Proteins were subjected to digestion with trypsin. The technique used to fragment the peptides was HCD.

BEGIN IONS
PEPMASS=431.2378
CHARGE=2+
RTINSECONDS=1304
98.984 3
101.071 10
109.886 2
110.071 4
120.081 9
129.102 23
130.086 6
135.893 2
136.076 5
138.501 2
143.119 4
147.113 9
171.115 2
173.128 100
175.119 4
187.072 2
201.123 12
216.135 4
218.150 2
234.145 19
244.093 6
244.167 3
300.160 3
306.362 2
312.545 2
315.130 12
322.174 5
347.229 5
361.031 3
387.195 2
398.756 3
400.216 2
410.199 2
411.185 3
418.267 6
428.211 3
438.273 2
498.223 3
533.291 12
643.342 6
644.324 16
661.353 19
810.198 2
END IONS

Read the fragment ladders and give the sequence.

The neutral mass calculated from the precursor m/z 431.2378 and charge 2+ is 860.461 Da.

The y ions, taken from the C-terminus, build up from water plus a proton (19.018):
y1 147.113: +128.095 = K
y2 234.145: +87.032 = S
y3 347.229: +113.084 = L/I
y4 418.267: +71.038 = A
y5 533.291: +115.024 = D
y6 661.353: +128.062 = Q
Between the last y ion and the whole peptide (MH+): 200.12 = a mass that would fit L/I + S, or T + V

Partial sequence: [gap 200.12]QDALSK. Read L as L or I.

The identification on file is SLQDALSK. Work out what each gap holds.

200.12 = SL (calculated 200.116)
Peptide mass: 860.460 Da (calculated).

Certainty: 99%
Marked peaks: Q immonium 101.071, y_1-18 129.102, y_1-17 130.086, y_1 147.113, a_2 173.128, internal-DA 187.072, b_2 201.123, y_2-18 216.135, y_2 234.145, internal-QD 244.093, internal-QDA 315.130, y_6-18^2+ 322.174, y_3 347.229, y_4 418.267, internal-LQDA 428.211, b_5-17 498.223, y_5 533.291, y_6-18 643.342, y_6-17 644.324, y_6 661.353